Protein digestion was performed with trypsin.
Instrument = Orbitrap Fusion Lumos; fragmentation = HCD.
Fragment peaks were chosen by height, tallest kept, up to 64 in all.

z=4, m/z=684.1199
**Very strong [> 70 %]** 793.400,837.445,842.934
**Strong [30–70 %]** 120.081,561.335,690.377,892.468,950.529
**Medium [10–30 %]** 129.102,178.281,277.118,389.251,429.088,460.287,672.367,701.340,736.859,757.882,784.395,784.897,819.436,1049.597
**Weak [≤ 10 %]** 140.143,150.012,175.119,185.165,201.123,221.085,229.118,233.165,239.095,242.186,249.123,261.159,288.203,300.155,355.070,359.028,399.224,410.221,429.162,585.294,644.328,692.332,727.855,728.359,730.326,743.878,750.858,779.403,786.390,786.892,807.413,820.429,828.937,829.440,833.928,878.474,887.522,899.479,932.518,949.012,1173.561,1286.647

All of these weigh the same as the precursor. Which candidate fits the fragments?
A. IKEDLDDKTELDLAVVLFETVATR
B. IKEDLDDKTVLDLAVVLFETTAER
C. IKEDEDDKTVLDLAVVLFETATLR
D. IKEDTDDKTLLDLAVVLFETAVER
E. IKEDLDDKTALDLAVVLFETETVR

Option C, IKEDEDDKTVLDLAVVLFETATLR.

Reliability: almost certain, 99%
Peak assignments:
120.081 → Imm-F
175.119 → y1
201.123 → int(TV)
229.118 → int(LD)
233.165 → int(LF-CO)
242.186 → b2
249.123 → int(FE-CO)
261.159 → int(LF)
277.118 → int(FE)
288.203 → y2
300.155 → int(DLA)
389.251 → y3
399.224 → int(DLAV)
410.221 → y7-H2O^2+
460.287 → y4
561.335 → y5
672.367 → y6-H2O
690.377 → y6
692.332 → b12-H2O^2+
701.340 → b12^2+
730.326 → b6
757.882 → b13^2+
784.395 → b14-H2O^2+
784.897 → b14-H2O^2+ 13C
793.400 → b14^2+
819.436 → y7-H2O
833.928 → b15-H2O^2+
837.445 → y7
842.934 → b15^2+
892.468 → b16^2+
932.518 → y8-H2O
949.012 → b17^2+
950.529 → y8
1049.597 → y9
1173.561 → b10
1286.647 → b11